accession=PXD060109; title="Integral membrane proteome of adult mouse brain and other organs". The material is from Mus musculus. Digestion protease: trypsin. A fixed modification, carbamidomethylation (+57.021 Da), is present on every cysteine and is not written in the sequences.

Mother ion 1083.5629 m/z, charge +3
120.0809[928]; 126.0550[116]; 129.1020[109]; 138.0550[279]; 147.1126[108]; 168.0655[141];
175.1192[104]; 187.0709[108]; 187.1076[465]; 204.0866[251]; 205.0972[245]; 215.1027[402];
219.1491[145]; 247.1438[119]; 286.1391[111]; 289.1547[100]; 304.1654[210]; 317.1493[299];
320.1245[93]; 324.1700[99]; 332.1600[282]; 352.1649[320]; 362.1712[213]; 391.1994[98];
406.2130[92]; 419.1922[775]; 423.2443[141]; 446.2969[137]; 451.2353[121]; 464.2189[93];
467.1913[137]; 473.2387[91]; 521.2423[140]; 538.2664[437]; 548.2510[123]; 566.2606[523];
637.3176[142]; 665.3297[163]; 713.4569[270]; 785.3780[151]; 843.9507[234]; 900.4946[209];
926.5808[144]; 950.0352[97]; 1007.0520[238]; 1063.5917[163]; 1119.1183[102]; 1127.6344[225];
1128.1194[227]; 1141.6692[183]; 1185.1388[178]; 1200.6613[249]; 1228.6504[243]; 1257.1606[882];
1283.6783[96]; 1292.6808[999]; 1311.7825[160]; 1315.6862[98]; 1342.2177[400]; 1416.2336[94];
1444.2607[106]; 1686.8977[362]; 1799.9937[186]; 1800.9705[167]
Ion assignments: 120.0809 (F immonium), 129.1020 (y1-H2O), 147.1126 (y1), 187.1076 (a2), 205.0972 (int(FG)), 215.1027 (b2), 219.1491 (int(VF-CO)), 247.1438 (int(VF)), 304.1654 (int(VFG)), 352.1649 (int(FGF)), 362.1712 (b3), 391.1994 (a4), 419.1922 (b4), 446.2969 (y4), 451.2353 (int(VFGF)), 538.2664 (a5), 548.2510 (b5-H2O), 566.2606 (b5), 665.3297 (b6), 713.4569 (y7), 843.9507 (y16++), 900.4946 (y17++), 926.5808 (y9), 950.0352 (y18++), 1007.0520 (y19++), 1063.5917 (y20++), 1119.1183 (y21-NH3++), 1141.6692 (y11), 1185.1388 (y22++), 1228.6504 (y23++), 1257.1606 (y24++), 1283.6783 (y25-H2O++), 1292.6808 (y25++), 1311.7825 (y13), 1342.2177 (y26++), 1444.2607 (y28++), 1686.8977 (y16), 1799.9937 (y17)
Plausible peptides:
1) DVFGFVAGSDQLNVISCQGLSQGRPGISLVK (confidence 0.99)
Monoisotopic mass: 3247.6659 Da
Bond coverage: 19 of 30
From protein: Collagen alpha-1(VI) chain (Col6a1, Q04857)
Protein's organism: Mus musculus
Order not shown by the fragments: D1-V2, D10-Q11, S16-Q18, G19-L20, S21-Q22, G23-R24, P25-I27, S28-V30